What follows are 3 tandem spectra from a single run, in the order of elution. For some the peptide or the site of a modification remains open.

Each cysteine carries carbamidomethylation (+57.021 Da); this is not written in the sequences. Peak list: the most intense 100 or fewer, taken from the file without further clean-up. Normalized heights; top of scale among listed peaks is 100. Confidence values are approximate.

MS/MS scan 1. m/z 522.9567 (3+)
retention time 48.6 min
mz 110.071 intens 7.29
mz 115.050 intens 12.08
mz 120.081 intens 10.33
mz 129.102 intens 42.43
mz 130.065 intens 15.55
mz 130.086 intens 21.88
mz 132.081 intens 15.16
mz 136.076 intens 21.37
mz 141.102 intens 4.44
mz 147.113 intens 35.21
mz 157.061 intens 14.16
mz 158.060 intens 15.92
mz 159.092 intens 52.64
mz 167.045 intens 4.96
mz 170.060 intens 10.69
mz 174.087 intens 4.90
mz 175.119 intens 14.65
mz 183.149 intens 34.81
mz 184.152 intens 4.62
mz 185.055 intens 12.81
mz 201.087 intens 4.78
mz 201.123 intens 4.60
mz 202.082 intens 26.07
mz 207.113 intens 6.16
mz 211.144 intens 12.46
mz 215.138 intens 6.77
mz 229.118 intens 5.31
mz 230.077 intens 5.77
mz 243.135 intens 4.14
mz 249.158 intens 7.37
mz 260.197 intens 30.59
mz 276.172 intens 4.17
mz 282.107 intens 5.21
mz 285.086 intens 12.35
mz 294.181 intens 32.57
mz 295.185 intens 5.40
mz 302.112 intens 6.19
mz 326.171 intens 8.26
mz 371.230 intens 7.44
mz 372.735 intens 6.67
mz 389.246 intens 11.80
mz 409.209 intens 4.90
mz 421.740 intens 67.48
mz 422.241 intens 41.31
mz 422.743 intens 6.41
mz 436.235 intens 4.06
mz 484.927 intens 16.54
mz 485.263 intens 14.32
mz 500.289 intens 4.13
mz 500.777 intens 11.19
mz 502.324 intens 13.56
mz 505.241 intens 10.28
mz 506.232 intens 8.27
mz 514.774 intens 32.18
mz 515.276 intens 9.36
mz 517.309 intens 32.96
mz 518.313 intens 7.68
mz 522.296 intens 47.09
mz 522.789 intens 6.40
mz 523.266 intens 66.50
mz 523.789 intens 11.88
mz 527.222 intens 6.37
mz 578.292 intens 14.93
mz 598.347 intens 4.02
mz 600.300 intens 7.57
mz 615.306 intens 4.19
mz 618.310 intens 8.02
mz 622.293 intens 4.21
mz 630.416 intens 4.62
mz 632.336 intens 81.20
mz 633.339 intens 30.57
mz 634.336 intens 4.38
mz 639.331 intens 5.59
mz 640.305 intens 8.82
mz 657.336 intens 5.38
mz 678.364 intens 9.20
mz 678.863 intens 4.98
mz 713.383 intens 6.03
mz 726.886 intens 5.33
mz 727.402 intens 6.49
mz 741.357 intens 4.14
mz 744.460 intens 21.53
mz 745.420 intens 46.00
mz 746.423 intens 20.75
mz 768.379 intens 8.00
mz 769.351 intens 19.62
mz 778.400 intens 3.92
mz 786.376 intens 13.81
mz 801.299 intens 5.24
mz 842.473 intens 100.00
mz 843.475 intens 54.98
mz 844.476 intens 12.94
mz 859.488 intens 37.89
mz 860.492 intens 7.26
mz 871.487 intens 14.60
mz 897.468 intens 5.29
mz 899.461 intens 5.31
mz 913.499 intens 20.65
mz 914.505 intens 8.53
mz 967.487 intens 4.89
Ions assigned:
  147.113 y1+
  913.499 y9+
  678.364 y13++
  726.886 y14++
  484.927 y14+++
  211.144 b2+
  618.310 b12++
  129.102 y1-H2O+
  130.086 y1-NH3+
  201.123 y2-NH3+
  183.149 a2+
  184.152 a2+ iso1
  485.263 y14+++ iso1
  678.863 y13++ iso1
  914.505 y9+ iso1
Top candidate: IPADQKPGIEDALAK via the M+1 peak - moderate, 75%

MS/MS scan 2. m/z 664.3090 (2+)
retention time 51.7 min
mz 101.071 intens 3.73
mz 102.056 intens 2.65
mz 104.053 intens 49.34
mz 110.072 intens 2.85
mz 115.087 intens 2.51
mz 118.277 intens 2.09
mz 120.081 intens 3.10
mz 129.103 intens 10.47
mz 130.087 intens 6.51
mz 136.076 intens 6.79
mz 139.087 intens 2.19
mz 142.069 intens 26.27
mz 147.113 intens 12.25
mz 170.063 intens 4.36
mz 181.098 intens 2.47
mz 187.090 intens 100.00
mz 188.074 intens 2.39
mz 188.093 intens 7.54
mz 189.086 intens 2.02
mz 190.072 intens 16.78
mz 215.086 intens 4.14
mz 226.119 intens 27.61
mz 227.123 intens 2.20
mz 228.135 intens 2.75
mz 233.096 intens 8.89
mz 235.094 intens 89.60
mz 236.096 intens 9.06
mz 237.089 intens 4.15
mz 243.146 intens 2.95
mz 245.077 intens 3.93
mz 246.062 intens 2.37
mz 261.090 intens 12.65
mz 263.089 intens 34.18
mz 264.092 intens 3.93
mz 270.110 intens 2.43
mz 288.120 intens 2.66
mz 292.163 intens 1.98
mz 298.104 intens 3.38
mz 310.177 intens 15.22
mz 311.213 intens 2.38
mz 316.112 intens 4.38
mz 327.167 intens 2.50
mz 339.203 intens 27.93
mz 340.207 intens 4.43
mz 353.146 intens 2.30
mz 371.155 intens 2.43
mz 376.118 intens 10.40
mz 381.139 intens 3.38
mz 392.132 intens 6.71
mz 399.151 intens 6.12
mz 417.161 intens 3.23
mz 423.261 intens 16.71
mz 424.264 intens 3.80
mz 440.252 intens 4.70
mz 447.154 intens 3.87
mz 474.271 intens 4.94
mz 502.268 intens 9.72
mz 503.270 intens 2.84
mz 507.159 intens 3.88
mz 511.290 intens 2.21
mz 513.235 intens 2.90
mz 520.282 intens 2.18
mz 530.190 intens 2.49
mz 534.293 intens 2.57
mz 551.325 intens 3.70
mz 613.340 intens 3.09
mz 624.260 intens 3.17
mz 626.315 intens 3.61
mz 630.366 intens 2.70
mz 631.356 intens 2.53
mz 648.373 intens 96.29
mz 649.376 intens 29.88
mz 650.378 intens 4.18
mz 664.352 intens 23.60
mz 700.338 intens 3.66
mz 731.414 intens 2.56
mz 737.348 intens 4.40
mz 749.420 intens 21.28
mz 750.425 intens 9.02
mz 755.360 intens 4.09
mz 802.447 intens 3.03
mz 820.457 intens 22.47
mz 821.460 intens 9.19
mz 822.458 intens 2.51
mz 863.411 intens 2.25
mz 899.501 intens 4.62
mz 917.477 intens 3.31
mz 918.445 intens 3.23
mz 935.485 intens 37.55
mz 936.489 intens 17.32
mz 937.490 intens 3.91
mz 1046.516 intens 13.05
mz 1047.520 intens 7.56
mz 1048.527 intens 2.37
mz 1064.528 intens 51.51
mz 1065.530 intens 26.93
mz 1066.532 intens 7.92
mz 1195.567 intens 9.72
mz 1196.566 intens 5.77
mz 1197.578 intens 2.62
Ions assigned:
  147.113 y1+
  310.177 y2+
  423.261 y3+
  551.325 y4+
  648.373 y5+
  749.420 y6+
  820.457 y7+
  935.485 y8+
  1064.528 y9+
  1195.567 y10+
  263.089 b2+
  392.132 b3+
  507.159 b4+
  129.103 y1-H2O+
  130.087 y1-NH3+
  534.293 y4-NH3+
  731.414 y6-H2O+
  802.447 y7-H2O+
  917.477 y8-H2O+
  1046.516 y9-H2O+
  245.077 b2-H2O+
  235.094 a2+
  226.119 PQ internal
  233.096 ME-CO internal
  261.090 ME internal
  270.110 DAT-H2O internal
  288.120 DAT internal
  298.104 EDA-H2O internal
  316.112 EDA internal
  327.167 TPQ internal
  339.203 PQL internal
  376.118 MED internal
  417.161 EDAT internal
  440.252 TPQL internal
  447.154 MEDA internal
  502.268 PQLY internal
  101.071 imm. Q
  102.056 imm. E
  104.053 imm. M
  136.076 imm. Y
  227.123 PQ internal iso1
  236.096 a2+ iso1
  264.092 b2+ iso1
  340.207 PQL internal iso1
  424.264 y3+ iso1
  503.270 PQLY internal iso1
  649.376 y5+ iso1
  650.378 y5+ iso2
  750.425 y6+ iso1
  821.460 y7+ iso1
  822.458 y7+ iso2
  936.489 y8+ iso1
  937.490 y8+ iso2
  1047.520 y9-H2O+ iso1
  1048.527 y9-H2O+ iso2
  1065.530 y9+ iso1
  1066.532 y9+ iso2
  1196.566 y10+ iso1
  1197.578 y10+ iso2
Top candidate: MMEDATPQLYK via the M+1 peak - very strong, 99%

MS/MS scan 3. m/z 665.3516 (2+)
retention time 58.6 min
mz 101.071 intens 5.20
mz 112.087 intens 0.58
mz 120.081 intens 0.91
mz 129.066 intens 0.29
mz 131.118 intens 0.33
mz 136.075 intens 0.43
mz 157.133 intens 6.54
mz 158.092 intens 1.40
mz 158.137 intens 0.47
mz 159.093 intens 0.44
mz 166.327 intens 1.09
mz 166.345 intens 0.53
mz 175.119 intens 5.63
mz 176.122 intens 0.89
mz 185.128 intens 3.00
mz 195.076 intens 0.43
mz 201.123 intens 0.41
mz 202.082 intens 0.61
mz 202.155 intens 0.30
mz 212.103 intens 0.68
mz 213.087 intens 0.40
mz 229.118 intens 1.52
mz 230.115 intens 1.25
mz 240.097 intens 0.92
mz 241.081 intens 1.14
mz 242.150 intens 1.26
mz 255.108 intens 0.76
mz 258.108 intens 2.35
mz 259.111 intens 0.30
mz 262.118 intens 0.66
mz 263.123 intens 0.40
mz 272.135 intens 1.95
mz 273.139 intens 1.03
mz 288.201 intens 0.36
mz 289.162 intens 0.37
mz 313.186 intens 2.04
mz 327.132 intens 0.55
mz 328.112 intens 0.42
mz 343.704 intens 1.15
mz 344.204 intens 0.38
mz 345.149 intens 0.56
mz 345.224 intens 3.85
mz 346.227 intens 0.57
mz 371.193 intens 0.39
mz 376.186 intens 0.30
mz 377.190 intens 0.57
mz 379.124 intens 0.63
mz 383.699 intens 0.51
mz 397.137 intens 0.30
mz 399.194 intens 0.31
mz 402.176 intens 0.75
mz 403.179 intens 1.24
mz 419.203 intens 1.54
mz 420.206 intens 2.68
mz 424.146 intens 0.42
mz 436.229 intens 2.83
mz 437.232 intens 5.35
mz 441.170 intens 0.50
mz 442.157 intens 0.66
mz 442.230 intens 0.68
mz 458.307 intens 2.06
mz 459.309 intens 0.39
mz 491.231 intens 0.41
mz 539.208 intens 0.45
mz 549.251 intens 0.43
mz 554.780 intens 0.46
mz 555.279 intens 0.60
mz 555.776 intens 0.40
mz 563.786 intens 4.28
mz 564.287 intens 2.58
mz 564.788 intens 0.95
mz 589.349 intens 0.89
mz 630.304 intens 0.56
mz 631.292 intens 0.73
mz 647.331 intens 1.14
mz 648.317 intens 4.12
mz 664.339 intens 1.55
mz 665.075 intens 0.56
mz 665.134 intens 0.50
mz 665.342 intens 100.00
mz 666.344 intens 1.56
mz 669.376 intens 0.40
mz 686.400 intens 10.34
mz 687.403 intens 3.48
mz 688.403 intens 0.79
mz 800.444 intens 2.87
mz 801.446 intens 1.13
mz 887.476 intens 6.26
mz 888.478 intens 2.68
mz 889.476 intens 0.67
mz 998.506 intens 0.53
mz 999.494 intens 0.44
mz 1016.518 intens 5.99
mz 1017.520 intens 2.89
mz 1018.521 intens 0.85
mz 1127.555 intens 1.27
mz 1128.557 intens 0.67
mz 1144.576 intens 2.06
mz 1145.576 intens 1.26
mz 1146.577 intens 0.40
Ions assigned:
  175.119 y1+
  288.201 y2+
  345.224 y3+
  458.307 y4+
  589.349 y5+
  686.400 y6+
  343.704 y6++
  800.444 y7+
  887.476 y8+
  1016.518 y9+
  1144.576 y10+
  185.128 b2+
  313.186 b3+
  442.230 b4+
  158.092 y1-NH3+
  669.376 y6-NH3+
  998.506 y9-H2O+
  999.494 y9-NH3+
  1127.555 y10-NH3+
  563.786 y10-H2O++
  157.133 a2+
  202.082 SN internal
  212.103 NP internal
  230.115 QE-CO internal
  240.097 QE-H2O internal
  242.150 LQ internal
  258.108 QE internal
  371.193 LQE internal
  101.071 imm. Q
  112.087 imm. R-NH3
  158.137 a2+ iso1
  176.122 y1+ iso1
  259.111 QE internal iso1
  344.204 y6++ iso1
  346.227 y3+ iso1
  459.309 y4+ iso1
  564.287 y10-H2O++ iso1
  564.788 y10-H2O++ iso2
  687.403 y6+ iso1
  688.403 y6+ iso2
  801.446 y7+ iso1
  888.478 y8+ iso1
  889.476 y8+ iso2
  1017.520 y9+ iso1
  1018.521 y9+ iso2
  1128.557 y10-NH3+ iso1
  1145.576 y10+ iso1
  1146.577 y10+ iso2
Top candidate: ALQESNPMLGLR via the M+1 peak - very strong, 99%

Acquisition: Sample source (organism): Segatella baroniae B14. Sample conditions: strain: B14; material: cells; medium: M2-B. Digest: trypsin. Spectra were recorded on Q Exactive HF using HCD fragmentation.